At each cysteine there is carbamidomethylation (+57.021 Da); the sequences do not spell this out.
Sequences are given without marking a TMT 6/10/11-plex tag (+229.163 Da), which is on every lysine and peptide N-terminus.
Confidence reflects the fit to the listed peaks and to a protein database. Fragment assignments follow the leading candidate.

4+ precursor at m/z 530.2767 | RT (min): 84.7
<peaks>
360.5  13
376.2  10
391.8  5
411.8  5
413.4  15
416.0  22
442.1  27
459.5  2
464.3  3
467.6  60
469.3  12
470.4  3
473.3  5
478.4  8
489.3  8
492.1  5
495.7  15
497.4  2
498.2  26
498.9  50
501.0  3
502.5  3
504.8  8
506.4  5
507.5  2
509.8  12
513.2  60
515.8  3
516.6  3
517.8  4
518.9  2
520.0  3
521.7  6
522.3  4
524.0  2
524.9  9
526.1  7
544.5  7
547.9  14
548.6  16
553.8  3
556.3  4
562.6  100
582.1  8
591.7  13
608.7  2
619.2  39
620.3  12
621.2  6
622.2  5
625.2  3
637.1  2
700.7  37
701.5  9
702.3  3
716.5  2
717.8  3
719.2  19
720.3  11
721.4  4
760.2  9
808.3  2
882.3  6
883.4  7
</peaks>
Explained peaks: 469.3 is y8^2, 513.2 is y9^2 +S, 562.6 is y10^2 +V, 619.2 is y11^2 +L, 700.7 is y12^2 +Y, 467.6 is y12^3, 416.0 is b2 +GE, 719.2 is b5 +FGV, 882.3 is b6 +Y, 547.9 is b8^2 +LV, 720.3 is b5 iso1
Top hit: GEFGVYLVSDGSSRPYR (99%)
Molecular formula: C92[13C]4H145N24[15N]O29 | Calculated mass: 2117.0745 Da | Precursor mass error: +1.5 ppm | Backbone bonds with an ion: 6 of 16 | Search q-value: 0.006 | From protein: NADH dehydrogenase [ubiquinone] iron-sulfur protein 2, mitochondrial (Ndufs2, Q91WD5) | Taxon: Mus musculus | Residues whose order the peaks leave open: G1-E2, F3-V5, D10-R17

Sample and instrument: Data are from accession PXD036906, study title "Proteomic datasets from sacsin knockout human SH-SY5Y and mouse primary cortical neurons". Sample: Mus musculus. Proteins were proteolysed with trypsin. Fragmentation was carried out by CID. Fragments were measured at unit resolution, so match them within 0.5 m/z.